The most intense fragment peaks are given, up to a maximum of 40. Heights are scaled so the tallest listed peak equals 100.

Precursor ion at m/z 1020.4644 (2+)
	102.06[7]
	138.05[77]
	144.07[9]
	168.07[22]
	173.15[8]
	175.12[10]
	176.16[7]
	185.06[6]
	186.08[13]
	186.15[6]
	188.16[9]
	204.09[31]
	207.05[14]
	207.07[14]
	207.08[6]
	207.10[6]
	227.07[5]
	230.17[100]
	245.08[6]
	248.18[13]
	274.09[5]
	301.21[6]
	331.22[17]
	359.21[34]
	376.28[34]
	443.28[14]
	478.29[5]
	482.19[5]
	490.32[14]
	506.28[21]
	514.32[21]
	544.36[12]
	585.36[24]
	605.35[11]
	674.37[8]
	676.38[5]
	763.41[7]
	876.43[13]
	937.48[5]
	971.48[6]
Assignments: 376.28: y1, 490.32: y2, 676.38: y4, 763.41: y5, 937.48: y7, 359.21: b1, 506.28: b2, 605.35: b3, 674.37: b4-H3PO4, 876.43: b6-H3PO4, 331.22: a1, 478.29: a2, 971.48: prec-H3PO4++, 102.06: Imm-E, 230.17: whole tag
Candidates, best first:
1. [+229.1629]-EFVS[+79.9663]SDESSSGENK[+229.1629] (possible, 60%)
2. [+229.1629]-EFVSS[+79.9663]DESSSGENK[+229.1629] (unlikely, 35%)
From protein: FACT complex subunit SSRP1 (SSRP1, Q08945) | Measured neutral mass: 2038.914 Da

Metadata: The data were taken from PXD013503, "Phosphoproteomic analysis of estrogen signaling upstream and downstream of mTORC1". The sample is from Homo sapiens. Conditions of this sample: strain: MCF-7; material: cells; mixed conditions: estrogen; estrogen plus rapamycin. The experiment used Q Exactive as its mass spectrometer.